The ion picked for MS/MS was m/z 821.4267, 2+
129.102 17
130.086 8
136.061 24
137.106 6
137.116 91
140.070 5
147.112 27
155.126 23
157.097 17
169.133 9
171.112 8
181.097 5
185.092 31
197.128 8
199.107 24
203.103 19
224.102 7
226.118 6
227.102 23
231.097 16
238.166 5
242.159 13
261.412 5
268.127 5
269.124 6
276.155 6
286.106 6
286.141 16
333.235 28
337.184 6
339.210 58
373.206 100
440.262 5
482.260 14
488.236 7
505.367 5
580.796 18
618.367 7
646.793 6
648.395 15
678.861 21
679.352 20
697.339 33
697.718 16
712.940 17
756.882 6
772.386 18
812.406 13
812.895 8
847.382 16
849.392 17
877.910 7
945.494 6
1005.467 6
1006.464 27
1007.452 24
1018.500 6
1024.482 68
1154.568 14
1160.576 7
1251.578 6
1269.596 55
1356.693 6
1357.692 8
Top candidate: SPTPVK[Label:13C(6)15N(2)]PTEPC[Carbamidomethyl]TPSK[Label:13C(6)15N(2)] (0.99)
Elemental formula: C58[13C]12H116N14[15N]4O24S; Explained intensity: 47%; Bond coverage: 9 of 14; Protein match: BCL-6 corepressor-like protein 1 (BCORL1, Q5H9F3); Residues: 1450-1464; Species: Homo sapiens; Order taken from the database: S1-P2, P4-V5, P7-E9, P10-C11
Ions assigned:
y1: 155.13
y2: 242.16
y3: 339.21
y4: 440.26
y6: 697.34
y9: 1024.48
y10: 1160.58
y10^2+: 580.80
y12: 1356.69
y12^2+: 678.86
b2: 185.09
b3: 286.14
b5: 482.26
b6: 618.37
b9: 945.49
y1-H2O: 137.12
y9-H2O: 1006.46
y9-NH3: 1007.45
b3-H2O: 268.13
a2: 157.10
internal-PVK[Label:13C(6)15N(2)]: 333.24
y12 isotope: 1357.69

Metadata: The origin of the sample is Homo sapiens. Experimental condition: strain: HEK293T; material: nuclear extract pull-down; extract: mononucleosome pull-down, in-gel digest; bait: H2AK119ub1 mononucleosome and unmodified H2A mononucleosome mixed. The peptides result from digestion with trypsin. The fragmentation method was HCD, and the measurements were made on Q Exactive.